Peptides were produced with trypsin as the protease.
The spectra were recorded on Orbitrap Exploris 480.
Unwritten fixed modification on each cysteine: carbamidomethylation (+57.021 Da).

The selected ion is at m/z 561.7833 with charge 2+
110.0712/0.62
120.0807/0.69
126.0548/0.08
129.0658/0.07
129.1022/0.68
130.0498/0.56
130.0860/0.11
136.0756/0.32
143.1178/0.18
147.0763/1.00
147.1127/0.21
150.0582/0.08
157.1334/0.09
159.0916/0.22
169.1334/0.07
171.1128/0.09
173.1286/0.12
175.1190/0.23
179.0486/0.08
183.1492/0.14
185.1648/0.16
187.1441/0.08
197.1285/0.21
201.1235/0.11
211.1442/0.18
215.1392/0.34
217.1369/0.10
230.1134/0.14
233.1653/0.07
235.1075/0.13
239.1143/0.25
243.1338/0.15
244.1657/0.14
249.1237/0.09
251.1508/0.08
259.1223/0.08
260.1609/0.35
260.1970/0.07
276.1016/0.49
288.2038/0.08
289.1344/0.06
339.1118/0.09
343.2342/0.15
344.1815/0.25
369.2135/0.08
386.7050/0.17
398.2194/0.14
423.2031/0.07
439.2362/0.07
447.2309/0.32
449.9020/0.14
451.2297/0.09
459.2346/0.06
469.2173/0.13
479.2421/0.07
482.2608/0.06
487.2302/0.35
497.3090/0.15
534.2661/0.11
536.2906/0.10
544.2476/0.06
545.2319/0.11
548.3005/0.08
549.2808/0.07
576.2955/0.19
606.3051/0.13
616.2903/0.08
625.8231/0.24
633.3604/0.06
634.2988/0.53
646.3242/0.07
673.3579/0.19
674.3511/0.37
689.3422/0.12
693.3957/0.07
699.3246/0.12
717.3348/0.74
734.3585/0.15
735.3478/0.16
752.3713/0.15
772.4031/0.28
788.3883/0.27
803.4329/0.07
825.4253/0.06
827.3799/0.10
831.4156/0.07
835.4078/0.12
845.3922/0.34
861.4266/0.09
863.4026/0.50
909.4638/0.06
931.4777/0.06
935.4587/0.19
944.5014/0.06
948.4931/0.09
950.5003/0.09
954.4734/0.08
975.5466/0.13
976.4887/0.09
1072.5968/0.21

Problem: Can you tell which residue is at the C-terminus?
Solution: Q = glutamine.

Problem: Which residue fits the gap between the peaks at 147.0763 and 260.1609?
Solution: The two peaks differ by 113.0846; this matches leucine or isoleucine (L/I), residue mass 113.0841.

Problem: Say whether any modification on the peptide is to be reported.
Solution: No, there is none to report.

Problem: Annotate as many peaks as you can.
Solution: 147.0763 [y1 +Q], 260.1609 [y2 +L], 239.1143 [b2 +HT], 487.2302 [b4 +TF], 634.2988 [b5 +F], 735.3478 [b6 +T], 863.4026 [b7 +Q], 976.4887 [b8 +L], 129.0658 [y1-H2O], 130.0498 [y1-NH3], 243.1338 [y2-NH3], 469.2173 [b4-H2O], 616.2903 [b5-H2O], 717.3348 [b6-H2O], 845.3922 [b7-H2O], 423.2031 [b7-H2O²⁺], 459.2346 [a4], 606.3051 [a5], 835.4078 [a7], 948.4931 [a8], 110.0712 [imm H], 120.0807 [imm F]

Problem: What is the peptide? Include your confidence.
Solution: HTTFFTQLQ
Probability correct: 0.99